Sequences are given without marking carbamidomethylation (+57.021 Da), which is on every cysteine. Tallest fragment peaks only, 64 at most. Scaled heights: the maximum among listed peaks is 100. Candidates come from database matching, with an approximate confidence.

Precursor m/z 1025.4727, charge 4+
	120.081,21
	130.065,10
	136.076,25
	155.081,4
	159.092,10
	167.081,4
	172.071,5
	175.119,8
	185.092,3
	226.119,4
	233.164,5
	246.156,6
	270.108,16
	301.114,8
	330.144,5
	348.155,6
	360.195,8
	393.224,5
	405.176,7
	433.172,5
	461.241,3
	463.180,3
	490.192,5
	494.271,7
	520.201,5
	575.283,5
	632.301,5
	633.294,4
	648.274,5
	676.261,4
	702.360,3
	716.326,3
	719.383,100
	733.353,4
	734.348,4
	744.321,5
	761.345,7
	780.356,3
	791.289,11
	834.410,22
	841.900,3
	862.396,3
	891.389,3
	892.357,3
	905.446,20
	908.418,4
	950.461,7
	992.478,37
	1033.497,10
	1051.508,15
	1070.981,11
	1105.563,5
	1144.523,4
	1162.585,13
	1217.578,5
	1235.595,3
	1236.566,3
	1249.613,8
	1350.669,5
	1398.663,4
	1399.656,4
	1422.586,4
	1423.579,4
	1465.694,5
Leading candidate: FLGPYSDGLTPSYLNGEFPGDYGWDTSGLSADPQTFAR
Match probability: 0.99
PTMs: none | Calculated monoisotopic mass: 4097.8596 Da | Explained intensity: 86% | Cleavages seen: 20 of 37 | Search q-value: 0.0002 | Protein match: Chlorophyll a-b binding protein, chloroplastic (D9Q98_006051, A0A9D4Z0X1) | Protein's organism: Chlorella vulgaris | Neutral mass: 4097.862 Da
Marked peaks: y1 at 175.119, y2 at 246.156, y3 at 393.224, y4 at 494.271, y6 at 719.383, y6^2 at 360.195, y7 at 834.410, y8 at 905.446, y9 at 992.478, y10 at 1105.563, y11 at 1162.585, y12 at 1249.613, y13 at 1350.669, y14 at 1465.694, y14^2 at 733.353, y20^2 at 1070.981, y21^2 at 1144.523, b7 at 780.356, b9 at 950.461, b10 at 1051.508, b12 at 1235.595, b13 at 1398.663, y6-17 at 702.360, b10-18 at 1033.497, b12-18 at 1217.578, a2 at 233.164, int(GP) at 155.081, int(PS-18) at 167.081, int(NG) at 172.071, int(PS) at 185.092, int(PQ) at 226.119, int(PGD) at 270.108, int(NGE) at 301.114, int(PYS-18) at 330.144, int(PYS) at 348.155, int(GPYS) at 405.176, int(PGDY) at 433.172, int(PSYL) at 461.241, int(PYSD) at 463.180, int(WDTS) at 490.192, int(PYSDG) at 520.201, int(PSYLN) at 575.283, int(PSYLNG) at 632.301, imm. F at 120.081, imm. Y at 136.076, imm. W at 159.092, b13 13C at 1399.656

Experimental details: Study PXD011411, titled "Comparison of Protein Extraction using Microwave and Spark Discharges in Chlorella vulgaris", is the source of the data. The sample was sourced from Chlorella vulgaris. Protease for the digest: trypsin. MS2 spectra: HCD, acquired on Q Exactive.